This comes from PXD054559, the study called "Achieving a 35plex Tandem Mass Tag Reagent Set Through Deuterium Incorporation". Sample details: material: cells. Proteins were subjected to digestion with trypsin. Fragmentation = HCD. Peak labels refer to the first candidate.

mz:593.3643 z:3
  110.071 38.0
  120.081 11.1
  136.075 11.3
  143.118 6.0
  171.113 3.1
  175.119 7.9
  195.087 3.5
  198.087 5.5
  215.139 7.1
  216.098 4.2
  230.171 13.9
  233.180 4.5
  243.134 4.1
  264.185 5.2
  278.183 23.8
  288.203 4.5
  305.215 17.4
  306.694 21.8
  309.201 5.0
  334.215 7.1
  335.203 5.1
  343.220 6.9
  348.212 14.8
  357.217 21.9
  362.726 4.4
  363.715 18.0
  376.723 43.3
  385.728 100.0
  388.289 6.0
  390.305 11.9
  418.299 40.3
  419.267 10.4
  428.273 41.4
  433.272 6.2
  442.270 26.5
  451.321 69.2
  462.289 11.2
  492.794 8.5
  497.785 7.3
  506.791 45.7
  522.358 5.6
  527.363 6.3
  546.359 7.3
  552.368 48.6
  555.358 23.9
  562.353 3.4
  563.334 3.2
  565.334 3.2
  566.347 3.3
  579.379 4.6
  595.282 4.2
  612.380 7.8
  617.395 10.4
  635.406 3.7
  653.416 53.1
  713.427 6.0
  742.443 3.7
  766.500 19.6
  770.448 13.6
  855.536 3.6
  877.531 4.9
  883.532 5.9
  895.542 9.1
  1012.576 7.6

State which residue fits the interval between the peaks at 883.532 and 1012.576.
The spacing of 129.044 matches glutamate (E), whose residue mass is 129.043.

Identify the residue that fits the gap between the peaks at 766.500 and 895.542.
Observed difference: 129.042. Matching residue: glutamate (E). Residue mass: 129.043.

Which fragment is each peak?
451.32 y1 +K[TMTpro], 552.37 y2 +T, 653.42 y3 +T, 766.50 y4 +L, 895.54 y5 +E, 418.30 b1 +[TMTpro]-I, 555.36 b2 +H, 278.18 b2^2, 612.38 b3 +G, 306.69 b3^2, 713.43 b4 +T, 357.22 b4^2, 770.45 b5 +G, 385.73 b5^2, 883.53 b6 +L, 442.27 b6^2, 1012.58 b7 +E, 506.79 b7^2, 563.33 b8^2 +L, 635.41 y3-H2O, 877.53 y5-H2O, 348.21 b4-H2O^2, 376.72 b5-H2O^2, 497.79 b7-H2O^2, 390.31 a1, 527.36 a2, 855.54 a6, 143.12 int GL-CO, 171.11 int GL, 195.09 int HG, 198.09 int GTG-H2O, 215.14 int LT, 216.10 int GTG, 243.13 int LE, 110.07 imm(H), 305.22 cleaved tag

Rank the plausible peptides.
[TMTpro]-IHGTGLELTTK[TMTpro] (prob. 90%)

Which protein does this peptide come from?
Very large A-kinase anchor protein (CRYBG3, Q68DQ2), residues 1872 to 1882.

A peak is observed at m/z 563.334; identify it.
The peak at m/z 563.334 comes from b8^2, that is, the first 8 residues (IHGTGLEL), charge 2+.

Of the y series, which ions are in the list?
y1, y2, y3, y4 and y5.